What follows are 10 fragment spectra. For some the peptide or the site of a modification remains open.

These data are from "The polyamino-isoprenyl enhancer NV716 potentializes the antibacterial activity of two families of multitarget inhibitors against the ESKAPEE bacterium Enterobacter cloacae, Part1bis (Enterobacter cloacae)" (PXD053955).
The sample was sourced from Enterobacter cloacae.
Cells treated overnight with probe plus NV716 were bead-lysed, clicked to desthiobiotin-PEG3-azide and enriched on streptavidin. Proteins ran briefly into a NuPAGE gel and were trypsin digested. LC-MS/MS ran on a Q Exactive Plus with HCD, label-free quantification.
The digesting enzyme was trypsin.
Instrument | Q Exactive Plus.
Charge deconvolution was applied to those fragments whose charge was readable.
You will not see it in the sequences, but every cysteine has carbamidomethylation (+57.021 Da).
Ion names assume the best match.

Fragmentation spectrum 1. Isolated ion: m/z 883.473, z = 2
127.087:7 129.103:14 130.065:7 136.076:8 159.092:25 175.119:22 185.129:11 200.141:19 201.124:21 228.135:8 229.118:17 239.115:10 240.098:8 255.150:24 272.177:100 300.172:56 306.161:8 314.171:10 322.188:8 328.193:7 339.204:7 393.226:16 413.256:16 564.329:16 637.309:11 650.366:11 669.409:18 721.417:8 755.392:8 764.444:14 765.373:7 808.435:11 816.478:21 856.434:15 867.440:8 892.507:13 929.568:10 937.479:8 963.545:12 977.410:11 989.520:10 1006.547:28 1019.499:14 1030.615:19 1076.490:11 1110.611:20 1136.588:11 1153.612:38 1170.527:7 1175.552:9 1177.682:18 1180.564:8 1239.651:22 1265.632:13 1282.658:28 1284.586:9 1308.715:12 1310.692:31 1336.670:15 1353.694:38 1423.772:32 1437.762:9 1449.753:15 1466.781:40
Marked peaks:
mz,ion
175.119,y1
322.188,y2
393.226,y3
564.329,y4
764.444,y6
892.507,y7
1006.547,y8
1153.612,y9
1282.658,y10
1353.694,y11
1466.781,y12
300.172,b2
413.256,b3
989.520,y8-NH3
1136.588,y9-NH3
1265.632,y10-NH3
1336.670,y11-NH3
1449.753,y12-NH3
856.434,b7-H2O
272.177,a2
185.129,int(LA)
201.124,int(TV)
314.171,int(LAE)
159.092,immonium W
Call: WILAEFNQTVK(carb)AFR
Conf.: fairly high, 90%
Other possibilities: none
Intensity explained: 53%
Order not fixed by the main ion series: W1-I2, T9-V10

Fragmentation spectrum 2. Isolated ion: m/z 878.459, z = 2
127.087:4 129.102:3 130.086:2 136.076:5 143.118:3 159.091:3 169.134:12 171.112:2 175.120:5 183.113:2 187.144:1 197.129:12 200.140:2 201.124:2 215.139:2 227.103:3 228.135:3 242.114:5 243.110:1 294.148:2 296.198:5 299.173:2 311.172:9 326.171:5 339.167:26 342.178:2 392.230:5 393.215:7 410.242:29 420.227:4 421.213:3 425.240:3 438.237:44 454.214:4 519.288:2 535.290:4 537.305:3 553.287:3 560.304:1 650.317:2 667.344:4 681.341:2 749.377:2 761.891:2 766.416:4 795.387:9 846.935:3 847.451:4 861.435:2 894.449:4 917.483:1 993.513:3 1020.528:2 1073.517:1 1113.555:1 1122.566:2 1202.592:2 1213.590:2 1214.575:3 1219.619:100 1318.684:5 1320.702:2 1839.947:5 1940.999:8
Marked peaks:
mz,ion
454.214,y3
553.287,y4
681.341,y5
795.387,y6
894.449,y7
993.513,y8
1122.566,y9
1219.619,y10
1318.684,y11
242.114,b2
339.167,b3
438.237,b4
537.305,b5
129.102,y1-H2O
130.086,y1-NH3
1202.592,y10-NH3
420.227,b4-H2O
421.213,b4-NH3
311.172,a3
410.242,a4
169.134,int(PV-CO)
197.129,int(PV)
200.140,int(QV-CO)
227.103,int(PE)
228.135,int(QV)
243.110,int(NQ)
296.198,int(PVV)
326.171,int(VPE)
342.178,int(VNQ)
425.240,int(VVPE)
667.344,int(PEVVNQ)
Call: (fo)-VNPVVPEVVNQVCFK
Conf.: fairly high, 90%
Other possibilities: none
Intensity explained: 77%
Order not fixed by the main ion series: V1-N2, C13-K15

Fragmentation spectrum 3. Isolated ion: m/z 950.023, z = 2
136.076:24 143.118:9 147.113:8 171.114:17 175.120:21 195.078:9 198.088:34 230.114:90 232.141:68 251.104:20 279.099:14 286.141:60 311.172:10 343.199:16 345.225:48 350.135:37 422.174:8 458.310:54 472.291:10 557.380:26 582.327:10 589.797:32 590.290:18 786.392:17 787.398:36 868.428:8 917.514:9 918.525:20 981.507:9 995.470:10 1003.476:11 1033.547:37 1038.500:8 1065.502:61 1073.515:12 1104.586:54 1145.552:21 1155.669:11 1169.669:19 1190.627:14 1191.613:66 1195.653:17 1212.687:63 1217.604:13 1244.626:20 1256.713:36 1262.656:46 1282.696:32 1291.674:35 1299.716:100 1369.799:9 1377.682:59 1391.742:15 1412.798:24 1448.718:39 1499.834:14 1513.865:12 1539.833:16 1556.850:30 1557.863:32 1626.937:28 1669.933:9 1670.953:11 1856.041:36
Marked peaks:
mz,ion
175.120,y1
232.141,y2
345.225,y3
458.310,y4
557.380,y5
1155.669,y10
1212.687,y11
1299.716,y12
1412.798,y13
1499.834,y14
1556.850,y15
1669.933,y16
230.114,b2
343.199,b3
1195.653,y11-NH3
1282.696,y12-NH3
1539.833,y15-NH3
582.327,b6-H2O
1557.863,y15 iso1
1670.953,y16 iso1
Call: TQIGSLSGGNQQK(carb)VIIGR
Conf.: fairly high, 85%
Other possibilities: other (very low, 15%)
Intensity explained: 39%
Order not fixed by the main ion series: T1-Q2, G9-K13

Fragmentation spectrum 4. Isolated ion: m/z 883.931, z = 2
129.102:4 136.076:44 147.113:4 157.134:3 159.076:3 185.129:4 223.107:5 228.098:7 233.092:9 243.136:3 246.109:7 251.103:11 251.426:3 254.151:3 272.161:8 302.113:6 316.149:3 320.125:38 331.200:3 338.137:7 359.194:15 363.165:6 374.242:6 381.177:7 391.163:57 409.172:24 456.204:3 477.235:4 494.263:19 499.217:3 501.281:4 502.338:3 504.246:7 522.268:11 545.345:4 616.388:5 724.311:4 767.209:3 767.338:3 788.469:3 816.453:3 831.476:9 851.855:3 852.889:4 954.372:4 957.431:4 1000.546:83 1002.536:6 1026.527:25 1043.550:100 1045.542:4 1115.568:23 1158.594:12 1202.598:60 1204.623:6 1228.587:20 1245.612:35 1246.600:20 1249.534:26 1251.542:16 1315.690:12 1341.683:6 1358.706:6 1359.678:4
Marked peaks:
mz,ion
147.113,y1
374.242,y3
545.345,y4
616.388,y5
831.476,y7
1043.550,y9
1158.594,y10
1245.612,y11
1358.706,y12
251.103,b2
338.137,b3
409.172,b4
522.268,b5
724.311,b7
129.102,y1-H2O
1026.527,y9-NH3
1228.587,y11-NH3
1341.683,y12-NH3
233.092,b2-H2O
320.125,b3-H2O
391.163,b4-H2O
504.246,b5-H2O
223.107,a2
381.177,a4
494.263,a5
157.134,int(AI-CO)
159.076,int(SA)
185.129,int(AI)
228.098,int(SSA-H2O)
246.109,int(SSA)
254.151,int(SAI-H2O)
272.161,int(SAI)
316.149,int(ISD)
359.194,int(SSAI)
499.217,int(PDTNA)
136.076,immonium Y
1246.600,y11 iso1
Call: YSSAISDPDTNAK(carb)QVK
Conf.: fairly high, 90%
Other possibilities: none
Intensity explained: 65%
Order not fixed by the main ion series: Y1-S2, P8-D9, T10-N11, Q14-V15

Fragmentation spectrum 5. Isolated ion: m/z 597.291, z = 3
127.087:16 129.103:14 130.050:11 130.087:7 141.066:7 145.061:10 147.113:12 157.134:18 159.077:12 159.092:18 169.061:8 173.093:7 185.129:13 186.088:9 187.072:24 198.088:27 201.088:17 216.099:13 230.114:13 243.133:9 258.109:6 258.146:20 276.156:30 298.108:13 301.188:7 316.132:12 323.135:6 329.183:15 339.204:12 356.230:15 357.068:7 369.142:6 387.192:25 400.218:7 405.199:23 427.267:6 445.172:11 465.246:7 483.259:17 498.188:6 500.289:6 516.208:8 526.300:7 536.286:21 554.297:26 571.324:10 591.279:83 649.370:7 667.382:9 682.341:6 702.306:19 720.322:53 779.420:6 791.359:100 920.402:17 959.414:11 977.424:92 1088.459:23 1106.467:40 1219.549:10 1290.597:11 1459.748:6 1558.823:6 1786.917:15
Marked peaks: nothing assigned
Call: unknown

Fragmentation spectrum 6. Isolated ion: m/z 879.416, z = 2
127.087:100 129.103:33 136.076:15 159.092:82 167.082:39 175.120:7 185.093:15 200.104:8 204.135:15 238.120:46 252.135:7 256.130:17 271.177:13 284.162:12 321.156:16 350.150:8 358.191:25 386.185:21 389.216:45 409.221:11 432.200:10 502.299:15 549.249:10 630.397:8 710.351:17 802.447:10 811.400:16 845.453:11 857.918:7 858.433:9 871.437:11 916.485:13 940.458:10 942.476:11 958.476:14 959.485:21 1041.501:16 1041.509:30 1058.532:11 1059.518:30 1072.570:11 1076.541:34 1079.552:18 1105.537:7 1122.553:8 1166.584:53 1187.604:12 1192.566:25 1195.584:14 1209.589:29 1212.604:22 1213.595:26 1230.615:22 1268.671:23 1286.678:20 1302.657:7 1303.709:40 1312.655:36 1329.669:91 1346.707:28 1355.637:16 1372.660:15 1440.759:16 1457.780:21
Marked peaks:
mz,ion
204.135,y2
389.216,y4
502.299,y5
845.453,y8
959.485,y9
1122.553,y10
1209.589,y11
1372.660,y12
200.104,b3
386.185,b4
549.249,b5
129.103,y1-H2O
942.476,y9-NH3
1105.537,y10-NH3
1192.566,y11-NH3
1355.637,y12-NH3
358.191,a4
136.076,immonium Y
159.092,immonium W
Call: AGAWYSYNGDK(carb)IGQGK
Conf.: medium, 75%
Other possibilities: other (very low, 25%)

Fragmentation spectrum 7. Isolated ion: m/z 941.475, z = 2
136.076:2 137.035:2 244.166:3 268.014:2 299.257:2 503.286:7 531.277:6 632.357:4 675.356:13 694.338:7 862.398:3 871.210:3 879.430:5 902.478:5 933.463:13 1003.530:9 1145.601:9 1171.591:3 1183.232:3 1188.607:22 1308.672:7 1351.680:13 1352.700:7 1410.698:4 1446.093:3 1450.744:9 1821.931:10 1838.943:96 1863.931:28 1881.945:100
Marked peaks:
mz,ion
675.356,y7
902.478,y9
1003.530,y10
1188.607,y12
1351.680,y13
1450.744,y14
531.277,b5
694.338,b6
879.430,b8
1171.591,y12-NH3
862.398,b8-NH3
503.286,a5
1881.945,precursor
136.076,immonium Y
1352.700,y13 iso1
Call: KSSEVYGQTNIGGK(carb)GGTR
Conf.: very low, 35%
Other possibilities: other (medium, 65%)

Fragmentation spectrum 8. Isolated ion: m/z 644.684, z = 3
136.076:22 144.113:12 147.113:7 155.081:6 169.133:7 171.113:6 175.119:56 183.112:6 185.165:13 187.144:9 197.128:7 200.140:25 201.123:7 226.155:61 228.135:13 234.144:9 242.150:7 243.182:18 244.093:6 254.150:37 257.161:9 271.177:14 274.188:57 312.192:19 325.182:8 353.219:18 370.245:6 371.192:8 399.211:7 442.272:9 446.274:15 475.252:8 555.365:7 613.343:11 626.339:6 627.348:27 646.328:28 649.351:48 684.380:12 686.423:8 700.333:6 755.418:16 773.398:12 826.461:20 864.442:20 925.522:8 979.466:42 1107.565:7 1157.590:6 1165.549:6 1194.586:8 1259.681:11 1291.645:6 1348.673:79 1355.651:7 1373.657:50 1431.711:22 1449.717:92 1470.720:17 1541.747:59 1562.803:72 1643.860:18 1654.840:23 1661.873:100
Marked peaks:
mz,ion
175.119,y1
274.188,y2
649.351,y5
325.182,y5(2+)
864.442,y7
979.466,y8
1107.565,y9
1194.586,y10
1291.645,y11
646.328,y11(2+)
1348.673,y12
1449.717,y13
1562.803,y14
1661.873,y15
271.177,b2
370.245,b3
257.161,y2-NH3
1431.711,y13-H2O
773.398,y14-NH3(2+)
1643.860,y15-H2O
254.150,b2-NH3
353.219,b3-NH3
144.113,a1
243.182,a2
155.081,int(GP)
Call: K(carb)VVLTGPSKDNTPMFVR
Conf.: medium, 65%
Other possibilities: (carb)-KVVLTGPSKDNTPMFVR (very low, 20%)

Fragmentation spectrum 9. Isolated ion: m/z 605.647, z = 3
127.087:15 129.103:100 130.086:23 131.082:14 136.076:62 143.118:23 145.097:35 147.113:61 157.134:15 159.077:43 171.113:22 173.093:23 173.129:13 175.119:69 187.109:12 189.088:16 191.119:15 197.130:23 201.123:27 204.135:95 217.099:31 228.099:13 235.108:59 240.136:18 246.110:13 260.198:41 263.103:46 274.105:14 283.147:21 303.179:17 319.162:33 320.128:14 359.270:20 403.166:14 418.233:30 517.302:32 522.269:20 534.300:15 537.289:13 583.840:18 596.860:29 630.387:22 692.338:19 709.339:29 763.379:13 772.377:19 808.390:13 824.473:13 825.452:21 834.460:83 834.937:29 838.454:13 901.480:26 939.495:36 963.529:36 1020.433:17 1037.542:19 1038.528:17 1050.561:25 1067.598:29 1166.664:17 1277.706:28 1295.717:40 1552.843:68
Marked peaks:
mz,ion
147.113,y1
204.135,y2
319.162,y3
418.233,y4
517.302,y5
630.387,y6
824.473,y8
939.495,y9
1067.598,y10
534.300,y10(2+)
1166.664,y11
583.840,y11(2+)
1295.717,y12
1552.843,y15
834.460,y16(2+)
263.103,b2
320.128,b3
834.937,b16(2+)
129.103,y1-H2O
130.086,y1-NH3
187.109,y2-NH3
1050.561,y10-NH3
1277.706,y12-H2O
825.452,y16-H2O(2+)
403.166,b4-H2O
235.108,a2
131.082,int(GT-CO)
159.077,int(GT)
173.129,int(TV-CO)
201.123,int(TV)
274.105,int(DGT)
Call: FDGTVEVKDGHLVVN(deam)GK
Conf.: high, 99%
Other possibilities: none
Intensity explained: 58%
Order not fixed by the main ion series: T4-V5, G10-H11

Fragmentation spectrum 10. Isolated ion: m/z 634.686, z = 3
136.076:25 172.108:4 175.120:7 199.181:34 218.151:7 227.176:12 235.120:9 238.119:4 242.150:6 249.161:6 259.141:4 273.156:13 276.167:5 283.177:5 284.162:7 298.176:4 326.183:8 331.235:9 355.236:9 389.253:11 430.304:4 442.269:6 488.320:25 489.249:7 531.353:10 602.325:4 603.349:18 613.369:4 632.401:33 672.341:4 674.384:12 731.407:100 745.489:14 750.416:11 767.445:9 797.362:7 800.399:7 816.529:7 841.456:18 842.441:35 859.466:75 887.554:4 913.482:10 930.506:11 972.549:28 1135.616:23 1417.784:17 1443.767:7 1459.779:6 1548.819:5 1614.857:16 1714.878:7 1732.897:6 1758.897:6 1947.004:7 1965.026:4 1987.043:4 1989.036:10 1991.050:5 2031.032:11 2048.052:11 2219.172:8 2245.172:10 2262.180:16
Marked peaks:
mz,ion
175.120,y1
276.167,y2
389.253,y3
488.320,y4
603.349,y5
674.384,y6
731.407,y7
859.466,y8
972.549,y9
1135.616,y10
227.176,b2
355.236,b3
442.269,b4
767.445,b7
930.506,b8
259.141,y2-NH3
841.456,y8-H2O
842.441,y8-NH3
1443.767,y13-NH3
750.416,b7-NH3
913.482,b8-NH3
199.181,a2
242.150,int(IQ)
326.183,int(PGK(carb))
489.249,int(PGK(carb)Y)
602.325,int(PGK(carb)YI)
136.076,immonium Y
Call: IIQSPGK(carb)YIQGADVLTR
Conf.: fairly high, 90%
Other possibilities: none
Intensity explained: 63%
Order not fixed by the main ion series: P5-K7